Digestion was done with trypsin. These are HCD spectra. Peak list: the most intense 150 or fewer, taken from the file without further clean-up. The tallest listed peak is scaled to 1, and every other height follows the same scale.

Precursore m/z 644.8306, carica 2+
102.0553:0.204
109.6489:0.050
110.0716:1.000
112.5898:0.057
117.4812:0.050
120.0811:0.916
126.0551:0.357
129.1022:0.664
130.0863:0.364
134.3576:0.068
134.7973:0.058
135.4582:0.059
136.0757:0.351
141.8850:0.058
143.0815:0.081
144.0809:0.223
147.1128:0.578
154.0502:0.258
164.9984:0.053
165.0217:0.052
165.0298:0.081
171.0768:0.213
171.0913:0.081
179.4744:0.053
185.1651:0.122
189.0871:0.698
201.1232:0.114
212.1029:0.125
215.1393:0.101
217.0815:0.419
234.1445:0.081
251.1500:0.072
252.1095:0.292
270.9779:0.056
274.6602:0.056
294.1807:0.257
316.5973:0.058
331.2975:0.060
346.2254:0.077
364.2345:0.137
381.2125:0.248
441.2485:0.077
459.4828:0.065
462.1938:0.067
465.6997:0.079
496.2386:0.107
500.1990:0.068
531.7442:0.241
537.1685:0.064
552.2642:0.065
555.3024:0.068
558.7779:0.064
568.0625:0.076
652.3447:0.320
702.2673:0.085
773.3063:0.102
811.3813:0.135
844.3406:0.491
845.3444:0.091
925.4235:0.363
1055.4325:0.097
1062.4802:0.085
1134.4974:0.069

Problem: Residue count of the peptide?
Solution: Its length is 11 residues.

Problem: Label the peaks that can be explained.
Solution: y1+ at 147.1128 | y2+ at 294.1807 | y3+ at 381.2125 | y4+ at 496.2386 | y7+ at 811.3813 | y8+ at 925.4235 | y9+ at 1062.4802 | y9++ at 531.7442 | b3+ at 364.2345 | y1-H2O+ at 129.1022 | y1-NH3+ at 130.0863 | b3-H2O+ at 346.2254 | H immonium at 110.0716 | F immonium at 120.0811

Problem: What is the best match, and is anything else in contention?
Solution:
1) ILHNSLDDSFK (99%)

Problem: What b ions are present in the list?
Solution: b3.

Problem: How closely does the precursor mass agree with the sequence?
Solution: Error in ppm: +0.6 (calculated m/z 644.8302).

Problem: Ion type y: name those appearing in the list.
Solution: y1, y2, y3, y4, y7, y8 and y9.